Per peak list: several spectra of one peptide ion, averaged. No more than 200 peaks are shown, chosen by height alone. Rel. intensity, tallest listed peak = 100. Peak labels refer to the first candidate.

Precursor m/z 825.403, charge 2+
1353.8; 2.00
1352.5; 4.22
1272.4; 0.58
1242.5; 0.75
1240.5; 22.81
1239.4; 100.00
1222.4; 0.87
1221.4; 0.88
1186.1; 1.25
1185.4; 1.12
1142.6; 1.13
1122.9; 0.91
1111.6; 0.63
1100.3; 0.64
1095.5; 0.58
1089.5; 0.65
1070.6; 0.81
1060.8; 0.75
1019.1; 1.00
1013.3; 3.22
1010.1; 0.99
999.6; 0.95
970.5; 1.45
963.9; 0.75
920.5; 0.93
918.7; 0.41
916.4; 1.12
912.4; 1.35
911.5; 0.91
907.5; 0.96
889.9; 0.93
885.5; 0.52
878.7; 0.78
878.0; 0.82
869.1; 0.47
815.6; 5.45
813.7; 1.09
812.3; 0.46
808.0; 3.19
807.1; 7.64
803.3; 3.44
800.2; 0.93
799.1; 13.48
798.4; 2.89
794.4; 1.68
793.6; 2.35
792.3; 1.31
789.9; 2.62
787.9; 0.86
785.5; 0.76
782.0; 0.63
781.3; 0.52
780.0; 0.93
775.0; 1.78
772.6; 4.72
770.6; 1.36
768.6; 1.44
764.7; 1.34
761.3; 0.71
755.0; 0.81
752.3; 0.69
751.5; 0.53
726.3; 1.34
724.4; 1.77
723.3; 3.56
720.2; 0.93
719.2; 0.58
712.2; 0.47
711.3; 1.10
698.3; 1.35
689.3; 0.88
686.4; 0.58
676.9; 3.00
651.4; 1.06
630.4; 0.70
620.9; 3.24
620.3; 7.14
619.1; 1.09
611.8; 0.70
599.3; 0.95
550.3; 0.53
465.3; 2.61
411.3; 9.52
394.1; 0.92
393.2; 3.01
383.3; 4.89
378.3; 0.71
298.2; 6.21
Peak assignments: b3 298.2, a4 383.3, b4-H2O 393.2, b4-H2O isotope 394.1, b4 411.3, y4 465.3, y11²⁺ 676.9, y6 798.4, y8 1013.3, y10 1239.4, y10 isotope 1240.5, y11 1352.5
Candidates:
1) TPVIPETNFWSAC[Carbamidomethyl]K - 99%
Modified residues: carbamidomethylation on C13; Molecular formula: C75H112N18O22S; Calculated monoisotopic mass: 1648.7919 Da; Explained intensity: 58%; Backbone bonds with an ion: 5 of 13; Protein: U3 small nucleolar RNA-associated protein 22 (utp22, O94676); Species: Schizosaccharomyces pombe

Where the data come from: Source species: Schizosaccharomyces pombe. Ion dissociation was performed by CID. The fragment scans are low resolution (about ±0.5 m/z).